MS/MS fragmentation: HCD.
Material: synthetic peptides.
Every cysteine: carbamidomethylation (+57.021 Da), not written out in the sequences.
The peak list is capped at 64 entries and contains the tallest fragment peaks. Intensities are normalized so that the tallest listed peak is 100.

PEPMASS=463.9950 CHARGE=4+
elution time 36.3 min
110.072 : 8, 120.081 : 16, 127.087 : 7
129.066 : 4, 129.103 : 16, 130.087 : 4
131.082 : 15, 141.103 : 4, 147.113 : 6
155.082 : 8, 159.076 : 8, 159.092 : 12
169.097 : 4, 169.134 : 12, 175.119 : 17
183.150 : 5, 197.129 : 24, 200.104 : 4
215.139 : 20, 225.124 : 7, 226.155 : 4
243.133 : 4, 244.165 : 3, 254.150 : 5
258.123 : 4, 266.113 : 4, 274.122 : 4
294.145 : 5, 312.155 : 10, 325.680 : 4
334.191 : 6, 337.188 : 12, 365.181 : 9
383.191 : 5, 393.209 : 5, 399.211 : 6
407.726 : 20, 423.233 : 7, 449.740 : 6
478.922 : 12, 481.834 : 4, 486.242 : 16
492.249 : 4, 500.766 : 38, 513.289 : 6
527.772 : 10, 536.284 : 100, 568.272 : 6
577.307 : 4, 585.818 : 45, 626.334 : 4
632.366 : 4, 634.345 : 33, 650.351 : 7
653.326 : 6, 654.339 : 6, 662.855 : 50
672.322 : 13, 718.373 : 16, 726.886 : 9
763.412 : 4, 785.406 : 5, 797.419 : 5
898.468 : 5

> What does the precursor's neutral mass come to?
(m/z − 1.00728) × 4 = 1851.951 Da.

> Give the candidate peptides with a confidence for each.
ELSAQGPVAWFHAQRR
Confidence: 99%
Lower-ranked matches: none

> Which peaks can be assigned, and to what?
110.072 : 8 imm(H), 120.081 : 16 imm(F), 127.087 : 7 internal GP-CO
129.066 : 4 ?, 129.103 : 16 ?, 130.087 : 4 ?
131.082 : 15 internal SA-CO, 141.103 : 4 ?, 147.113 : 6 ?
155.082 : 8 internal GP, 159.076 : 8 internal SA, 159.092 : 12 imm(W)
169.097 : 4 ?, 169.134 : 12 internal PV-CO, 175.119 : 17 y1
183.150 : 5 ?, 197.129 : 24 internal PV, 200.104 : 4 internal AQ
215.139 : 20 a2, 225.124 : 7 b2-H2O, 226.155 : 4 ?
243.133 : 4 b2, 244.165 : 3 ?, 254.150 : 5 internal GPV
258.123 : 4 internal AW, 266.113 : 4 ?, 274.122 : 4 ?
294.145 : 5 ?, 312.155 : 10 b3-H2O, 325.680 : 4 y5-NH3++
334.191 : 6 y5++, 337.188 : 12 ?, 365.181 : 9 ?
383.191 : 5 b4-H2O, 393.209 : 5 ?, 399.211 : 6 y6-NH3++
407.726 : 20 y6++, 423.233 : 7 y10+++, 449.740 : 6 ?
478.922 : 12 ?, 481.834 : 4 ?, 486.242 : 16 ?
492.249 : 4 y7-NH3++, 500.766 : 38 y7++, 513.289 : 6 y4-NH3
527.772 : 10 y8-NH3++, 536.284 : 100 y8++, 568.272 : 6 b6-H2O
577.307 : 4 y9-NH3++, 585.818 : 45 y9++, 626.334 : 4 ?
632.366 : 4 ?, 634.345 : 33 y10++, 650.351 : 7 y5-NH3
653.326 : 6 b12-H2O++, 654.339 : 6 y11-NH3++, 662.855 : 50 y11++
672.322 : 13 ?, 718.373 : 16 y12-NH3++, 726.886 : 9 y12++
763.412 : 4 ?, 785.406 : 5 ?, 797.419 : 5 y6-NH3
898.468 : 5 ?